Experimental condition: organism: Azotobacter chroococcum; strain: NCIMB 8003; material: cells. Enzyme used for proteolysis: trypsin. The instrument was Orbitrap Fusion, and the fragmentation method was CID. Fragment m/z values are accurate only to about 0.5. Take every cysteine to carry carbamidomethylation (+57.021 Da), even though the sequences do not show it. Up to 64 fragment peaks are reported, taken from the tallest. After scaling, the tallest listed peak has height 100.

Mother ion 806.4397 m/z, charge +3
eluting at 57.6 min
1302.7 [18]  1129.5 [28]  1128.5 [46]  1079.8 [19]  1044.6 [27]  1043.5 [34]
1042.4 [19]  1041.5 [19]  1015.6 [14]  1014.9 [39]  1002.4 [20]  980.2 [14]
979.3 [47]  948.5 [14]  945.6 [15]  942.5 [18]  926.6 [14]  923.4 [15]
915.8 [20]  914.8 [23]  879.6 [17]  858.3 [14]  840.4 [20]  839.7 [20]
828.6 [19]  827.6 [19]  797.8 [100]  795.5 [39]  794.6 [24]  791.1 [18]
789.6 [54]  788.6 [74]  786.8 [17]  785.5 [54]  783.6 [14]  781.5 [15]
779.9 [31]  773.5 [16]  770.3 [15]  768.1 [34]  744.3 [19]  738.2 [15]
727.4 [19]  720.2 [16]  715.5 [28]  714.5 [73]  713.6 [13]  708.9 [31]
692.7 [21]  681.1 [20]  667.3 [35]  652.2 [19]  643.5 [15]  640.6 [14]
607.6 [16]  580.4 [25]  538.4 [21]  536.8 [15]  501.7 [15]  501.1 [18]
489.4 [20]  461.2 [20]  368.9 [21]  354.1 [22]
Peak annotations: 714.5 [y7+] | 979.3 [y19++] | 1014.9 [y20++] | 667.3 [b19+++] | 1043.5 [y10+] | 708.9 [y14++] | 715.5 [y7+ isotope] | 1044.6 [y10+ isotope] | 914.8 [y18++] | 1002.4 [b9+] | 461.2 [b4+] | 489.4 [y5+] | 652.2 [b12++ or y13++] | 827.6 [y8+] | 744.3 [y15++] | 942.5 [y9+] | 1302.7 [y13+] | 738.2 [b14++] | 501.7 [b9++] | 858.3 [y17++]
Suggested sequence: M[Oxidation]NKAELIDAISTATDLPKATAAR [firm]
Modifications: oxidation on M1
Calculated mass: 2416.2632 Da
Bonds covered: 13 of 22